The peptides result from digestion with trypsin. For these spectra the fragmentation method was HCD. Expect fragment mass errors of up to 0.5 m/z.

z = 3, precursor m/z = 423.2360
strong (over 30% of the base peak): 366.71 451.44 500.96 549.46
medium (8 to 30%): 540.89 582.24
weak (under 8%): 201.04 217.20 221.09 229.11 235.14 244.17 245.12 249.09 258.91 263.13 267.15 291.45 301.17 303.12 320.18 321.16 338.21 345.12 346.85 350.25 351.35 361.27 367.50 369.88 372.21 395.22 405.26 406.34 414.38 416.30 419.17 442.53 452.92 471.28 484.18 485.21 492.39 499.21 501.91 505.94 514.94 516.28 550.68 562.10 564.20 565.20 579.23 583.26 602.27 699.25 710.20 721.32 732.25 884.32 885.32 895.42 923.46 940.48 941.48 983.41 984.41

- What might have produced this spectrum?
  GIPVYRPFYR
Estimated confidence: high, 99%
Not ruled out: none

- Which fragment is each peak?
  582.24: y4, 451.44: y6^2+, 301.17: y6^3+, 500.96: y7^2+, 549.46: y8^2+, 366.71: y8^3+, 721.32: y5-NH3, 983.41: y7-NH3, 540.89: y8-NH3^2+, 583.26: y4 iso1, 984.41: y7-NH3 iso1

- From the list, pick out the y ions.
  y4, y6, y7 and y8.

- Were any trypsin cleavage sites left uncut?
  No, none.

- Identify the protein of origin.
  Putative teichuronic acid biosynthesis glycosyltransferase TuaC (tuaC, O32272), residues 70 to 79.

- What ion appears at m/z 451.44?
  What appears at m/z 451.44 is y6^2+, namely the last 6 residues (YRPFYR), charge 2+.